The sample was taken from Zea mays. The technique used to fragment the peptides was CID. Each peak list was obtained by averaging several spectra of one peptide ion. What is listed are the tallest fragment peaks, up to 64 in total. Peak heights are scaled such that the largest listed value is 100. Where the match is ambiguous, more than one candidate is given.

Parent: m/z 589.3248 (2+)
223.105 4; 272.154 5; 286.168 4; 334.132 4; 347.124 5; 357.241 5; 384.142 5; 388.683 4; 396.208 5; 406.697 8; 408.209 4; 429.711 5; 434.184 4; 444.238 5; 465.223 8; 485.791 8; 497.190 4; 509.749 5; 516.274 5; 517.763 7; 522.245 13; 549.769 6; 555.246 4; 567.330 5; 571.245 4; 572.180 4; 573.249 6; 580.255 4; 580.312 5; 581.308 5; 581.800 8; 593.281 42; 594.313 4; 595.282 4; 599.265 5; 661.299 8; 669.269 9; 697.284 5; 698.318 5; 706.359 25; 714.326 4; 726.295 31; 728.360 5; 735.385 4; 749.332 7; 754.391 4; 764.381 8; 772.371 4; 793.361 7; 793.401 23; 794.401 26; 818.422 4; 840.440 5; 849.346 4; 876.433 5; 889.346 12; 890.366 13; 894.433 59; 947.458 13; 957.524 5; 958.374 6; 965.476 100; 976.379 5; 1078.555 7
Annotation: int(SLA) (272.15), int(LAT) (286.17), y8-NH3++ (388.68), y4 (408.21), y5 (522.25), b6-H2O (567.33), prec-H2O++ (580.31), y6 (593.28), y7 (706.36), y8 (793.40), b9-NH3 (840.44), y9-H2O (876.43), y9 (894.43), y10-H2O (947.46), y10 (965.48), y11 (1078.56)
Top hit: VLATSLANSSSK, 99%
Molecular formula: C49H88N14O19
Calculated mass: 1176.6350 Da
Matched intensity: 50%
Bond coverage: 8 of 11
Order not fixed by the main ion series: S9-K12